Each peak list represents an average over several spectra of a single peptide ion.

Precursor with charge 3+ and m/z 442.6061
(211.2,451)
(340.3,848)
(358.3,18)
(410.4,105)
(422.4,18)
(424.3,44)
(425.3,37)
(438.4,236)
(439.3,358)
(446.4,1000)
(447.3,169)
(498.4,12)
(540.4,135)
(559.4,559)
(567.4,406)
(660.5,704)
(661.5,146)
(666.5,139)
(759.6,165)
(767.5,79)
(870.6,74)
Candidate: KVPIEVTIGELK
Reliability: 90%
Modified residues: none; Molecular formula: C61H108N14O18; Theoretical neutral mass: 1324.7966 Da; Order not fixed by the main ion series: K1-I4, G9-K12
Peaks accounted for:
| m/z | ion |
|---|---|
| 446.4 | y4 |
| 660.5 | y6 |
| 559.4 | y5 |
| 211.2 | b2-NH3 |
| 567.4 | b5 |
| 438.4 | b4 |
| 447.3 | y4 isotope |
| 759.6 | y7 |
| 661.5 | y6 isotope |
| 666.5 | b6 |
| 410.4 | a4 |
| 767.5 | b7 |
| 870.6 | y8-H2O |

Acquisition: organism=Zea mays. Acquired with HCD fragmentation. The fragment scans are low resolution (about ±0.5 m/z).